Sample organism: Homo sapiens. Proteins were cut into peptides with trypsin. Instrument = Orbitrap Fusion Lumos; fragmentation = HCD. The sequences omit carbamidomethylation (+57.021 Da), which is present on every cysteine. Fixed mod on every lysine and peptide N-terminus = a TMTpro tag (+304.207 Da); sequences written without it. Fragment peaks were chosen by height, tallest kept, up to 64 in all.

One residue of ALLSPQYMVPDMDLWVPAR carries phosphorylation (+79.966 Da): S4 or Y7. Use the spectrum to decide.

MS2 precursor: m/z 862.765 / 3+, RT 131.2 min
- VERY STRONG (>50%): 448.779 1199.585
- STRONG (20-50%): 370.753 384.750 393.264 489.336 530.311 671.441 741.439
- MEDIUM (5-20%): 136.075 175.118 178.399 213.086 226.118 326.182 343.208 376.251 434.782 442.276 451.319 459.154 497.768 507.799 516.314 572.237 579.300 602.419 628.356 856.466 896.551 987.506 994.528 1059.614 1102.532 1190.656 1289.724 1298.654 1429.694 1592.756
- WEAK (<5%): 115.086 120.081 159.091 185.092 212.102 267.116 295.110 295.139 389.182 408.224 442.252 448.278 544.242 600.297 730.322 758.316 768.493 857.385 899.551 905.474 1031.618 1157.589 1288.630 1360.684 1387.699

The signal assigned to b6 at 994.528 and y13 at 1592.756 is compatible with S4 and not with Y7. S4 carries the modification: ALLS[+79.9663]PQYMVPDMDLWVPAR.

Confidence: confident
Interpreted peaks: y1 at 175.118, y3 at 343.208, y4 at 442.276, y5 at 628.356, y6 at 741.439, y7 at 856.466, y8 at 987.506, y9 at 1102.532, y10 at 1199.585, y10²⁺ at 600.297, y11 at 1298.654, y12 at 1429.694, y13 at 1592.756, b1 at 376.251, b2 at 489.336, b3 at 602.419, b6 at 994.528, b7 at 1157.589, b8 at 1288.630, b9 at 1387.699, y3-NH3 at 326.182, b4-H3PO4 at 671.441, b5-H3PO4 at 768.493, b6-H3PO4 at 896.551, b7-H3PO4 at 1059.614, b8-H3PO4 at 1190.656, b9-H3PO4 at 1289.724, internal-PD-CO at 185.092, internal-PD at 213.086, internal-PQ at 226.118, internal-YM-CO at 267.116, internal-YM at 295.110, internal-PQY at 389.182, internal-PDMD at 459.154, internal-PDMDL at 572.237, internal-PDMDLW at 758.316, immonium Y at 136.075, immonium W at 159.091